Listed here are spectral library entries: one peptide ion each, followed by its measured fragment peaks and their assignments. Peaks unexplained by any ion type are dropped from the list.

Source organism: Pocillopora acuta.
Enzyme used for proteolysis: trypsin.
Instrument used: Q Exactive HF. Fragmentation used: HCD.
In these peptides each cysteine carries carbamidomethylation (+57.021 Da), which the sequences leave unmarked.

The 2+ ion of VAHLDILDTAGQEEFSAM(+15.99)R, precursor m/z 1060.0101
1811.850 18 y16
1698.756 44 y15
1634.759 39 y15-CH4SO
1519.745 26 y14-CH4SO
1474.710 22 b14-H2O
1470.664 49 y13
1406.653 52 y13-CH4SO
1357.571 34 y12
1293.576 45 y12-CH4SO
1242.535 37 y11
1141.516 18 y10
1070.457 28 y9
1028.016 48 prec-CH4SO(2+)
1006.460 21 y9-CH4SO
974.962 23 y17(2+)
943.467 31 y17-CH4SO(2+) M+1
942.960 19 y17-CH4SO(2+)
877.483 29 b8
762.450 17 b7
649.370 61 b6
536.284 74 b5
421.258 27 b4
366.180 17 HLD internal
308.170 100 b3
175.119 51 y1
Certainty: 99%

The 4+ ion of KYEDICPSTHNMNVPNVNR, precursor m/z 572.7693
836.352 5 b14-H2O(2+)
812.426 6 y7
795.841 25 b13(2+)
787.324 7 b13-NH3(2+)
740.348 8 y13(2+)
738.818 5 b12(2+)
673.297 23 b11(2+)
649.318 25 b5
621.320 6 a5
599.325 100 y5
582.295 8 y5-NH3
536.233 15 b4
502.273 27 y4
485.248 8 y4-NH3
388.229 6 y3
311.170 7 NVP internal
300.166 29 y5(2+)
291.654 5 y5-NH3(2+)
212.102 10 PN internal
175.120 20 y1
Certainty: 99%

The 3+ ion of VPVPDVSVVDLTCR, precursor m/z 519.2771
1007.545 8 b10
862.443 4 y7
793.445 19 b8
775.433 13 b8-H2O
763.372 34 y6
745.366 4 y6-H2O
694.377 26 b7
676.366 36 b7-H2O
664.307 100 y5
646.296 7 y5-H2O
607.344 9 b6
597.323 7 PDVSVV internal
595.310 3 PVPDVS internal
549.281 50 y4
531.269 4 y4-H2O
508.277 17 b5
498.256 8 PDVSV internal
436.197 49 y3
419.171 5 y3-NH3
411.223 5 VPDV internal
409.208 5 PVPD internal
399.187 9 PDVS internal
335.148 10 y2
318.122 7 y2-NH3
312.155 18 VPD internal
296.195 7 b3
215.102 12 DV internal
213.087 9 PD internal
197.128 15 b2
187.108 7 VS internal
175.119 18 y1
169.133 6 a2
133.043 4 immonium C(cam)
Certainty: 98%

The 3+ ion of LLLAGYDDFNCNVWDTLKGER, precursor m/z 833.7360
1491.704 23 y12
1377.666 26 y11
1217.628 25 y10
1103.580 23 y9
1080.471 37 y18(2+)
1045.457 45 y17(2+) M+1
1044.964 31 y17(2+)
1004.516 78 y8
877.413 22 y14(2+)
819.884 21 y13(2+)
818.440 38 y7
801.411 20 y7-NH3
703.414 41 y6
489.283 19 y4
361.185 37 y3
242.149 37 LAG internal
227.175 100 b2
199.180 88 a2
175.119 48 y1
Certainty: 99%